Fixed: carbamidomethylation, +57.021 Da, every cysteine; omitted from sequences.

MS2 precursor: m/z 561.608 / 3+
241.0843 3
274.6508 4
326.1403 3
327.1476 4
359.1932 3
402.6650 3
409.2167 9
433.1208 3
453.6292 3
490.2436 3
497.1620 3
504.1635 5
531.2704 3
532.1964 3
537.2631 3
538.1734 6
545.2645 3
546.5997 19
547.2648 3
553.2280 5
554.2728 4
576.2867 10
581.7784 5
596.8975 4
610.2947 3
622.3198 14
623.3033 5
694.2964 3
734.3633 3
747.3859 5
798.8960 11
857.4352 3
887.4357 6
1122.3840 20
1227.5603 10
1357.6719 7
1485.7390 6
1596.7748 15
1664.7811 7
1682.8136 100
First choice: NT(-18.01)QLHLQDETTICK (35%)
Fragment assignments: y5 (622.3198) | y9^2 (554.2728) | y11 (1357.6719) | y12 (1485.7390) | b3 (326.1403) | b5 (576.2867) | b7^2 (409.2167) | b10^2 (581.7784) | y9-H2O^2 (545.2645) | y10-NH3 (1227.5603) | y12-H2O^2 (734.3633) | b11-H2O^2 (623.3033) | p (1682.8136)

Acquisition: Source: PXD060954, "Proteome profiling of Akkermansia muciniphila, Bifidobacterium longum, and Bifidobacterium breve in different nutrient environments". Sampled organism(s): Akkermansia muciniphila ATCC BAA-835. Recorded for this sample: strain: ATCC BAA-835; treatment: monoculture; medium: BHI base medium; material: cell pellet; time: 24 h. Protease used: trypsin. Instrument of acquisition: timsTOF Pro.